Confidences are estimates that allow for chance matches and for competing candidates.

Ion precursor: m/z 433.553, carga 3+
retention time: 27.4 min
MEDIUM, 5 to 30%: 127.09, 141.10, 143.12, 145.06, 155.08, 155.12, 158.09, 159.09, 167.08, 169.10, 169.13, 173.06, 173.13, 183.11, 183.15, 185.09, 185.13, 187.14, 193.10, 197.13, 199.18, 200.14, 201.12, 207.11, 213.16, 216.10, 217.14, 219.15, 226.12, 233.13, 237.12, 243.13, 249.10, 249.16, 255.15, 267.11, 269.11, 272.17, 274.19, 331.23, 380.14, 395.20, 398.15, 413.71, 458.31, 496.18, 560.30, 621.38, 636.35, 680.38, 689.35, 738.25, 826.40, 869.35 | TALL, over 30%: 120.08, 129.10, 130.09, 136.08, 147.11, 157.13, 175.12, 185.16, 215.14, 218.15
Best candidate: VLEMHENDLAK
Assignment confidence: high
PTMs: none; Calculated monoisotopic mass: 1297.6336 Da; Explained intensity: 37%; Bonds covered: 7 of 10; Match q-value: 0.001; Precursor neutral mass: 1297.637 Da; Stretches of unproven order: V1-L2, E3-M4, N7-D8
Fragment ions: {"147.11": "y1", "218.15": "y2", "331.23": "y3", "560.30": "y5", "689.35": "y6", "826.40": "y7", "413.71": "y7++", "213.16": "b2", "129.10": "y1-H2O", "130.09": "y1-NH3", "200.14": "y2-H2O", "201.12": "y2-NH3", "185.16": "a2", "380.14": "EMH-H2O internal", "398.15": "EMH internal", "496.18": "HEND internal"}

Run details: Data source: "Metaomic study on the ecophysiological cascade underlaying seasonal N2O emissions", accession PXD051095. The proteins underwent trypsin digestion. Acquisition: HCD on Q Exactive Plus.